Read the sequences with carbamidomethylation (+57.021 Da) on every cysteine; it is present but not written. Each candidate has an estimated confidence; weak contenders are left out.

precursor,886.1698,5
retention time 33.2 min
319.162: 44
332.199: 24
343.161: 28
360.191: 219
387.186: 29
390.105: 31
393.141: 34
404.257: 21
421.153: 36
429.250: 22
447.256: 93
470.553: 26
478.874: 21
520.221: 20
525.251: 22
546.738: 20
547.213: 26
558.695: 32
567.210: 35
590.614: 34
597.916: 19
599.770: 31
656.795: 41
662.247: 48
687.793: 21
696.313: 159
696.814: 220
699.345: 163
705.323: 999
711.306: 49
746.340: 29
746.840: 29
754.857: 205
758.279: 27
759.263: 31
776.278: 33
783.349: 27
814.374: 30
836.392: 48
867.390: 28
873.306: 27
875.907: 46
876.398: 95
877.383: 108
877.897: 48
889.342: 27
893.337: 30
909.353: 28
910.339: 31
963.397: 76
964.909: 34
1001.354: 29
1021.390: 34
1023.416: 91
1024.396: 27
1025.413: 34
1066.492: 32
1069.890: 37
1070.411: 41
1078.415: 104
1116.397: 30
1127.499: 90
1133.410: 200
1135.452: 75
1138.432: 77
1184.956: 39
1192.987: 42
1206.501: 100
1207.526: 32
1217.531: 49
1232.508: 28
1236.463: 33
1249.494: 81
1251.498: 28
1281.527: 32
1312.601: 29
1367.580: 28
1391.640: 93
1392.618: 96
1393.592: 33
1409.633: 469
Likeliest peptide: IGDTCDNNQDIDEDGHQNNLDNCPYVPNANQADHDKDGK with an M+1 precursor
Chance of being right: 90%
Mods: only the fixed ones; Molecular formula: C176H265N57O74S2; Intensity explained: 74%; Cleavages seen: 19 of 38; Organism: Homo sapiens; Stretches of unproven order: I1-T4, N8-D10, I11-H16, Q17-N18, L20-N22, C23-P24, N30-A32, H34-D35, D37-K39
Peak assignments:
319.162  y3
343.161  int NLD
360.191  int PYV
387.186  b4
390.105  int CDN
421.153  int CPY
429.250  y4-18
447.256  y4
470.553  y13^3
520.221  int CPYV
547.213  b5
599.770  y11^2
656.795  y12^2
662.247  b6
696.313  y13-18^2
696.814  y13-17^2
699.345  y6
705.323  y13^2
746.340  y14-17^2
746.840  y14-17^2 13C
754.857  y14^2
758.279  b7-18
759.263  b7-17
776.278  b7
814.374  y7
836.392  y15^2
867.390  y8-18
873.306  b8-17
875.907  y16-18^2
876.398  y23^3
1001.354  b9-17
1021.390  b18^2
1069.890  b19-17^2
1078.415  b19^2
1116.397  b10-17
1127.499  y10
1133.410  b10
1217.531  y32^3
1249.494  b22^2
1312.601  y12
1391.640  y13-18
1392.618  y13-17
1409.633  y13

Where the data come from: organism=Homo sapiens. Recorded for this sample: clinical group: rheumatoid arthritis; material: CD14+ monocytes; treatment: tocilizumab; time: 4 months; method: LC-MS/MS Q Exactive. The digesting enzyme was trypsin. Acquired with HCD fragmentation.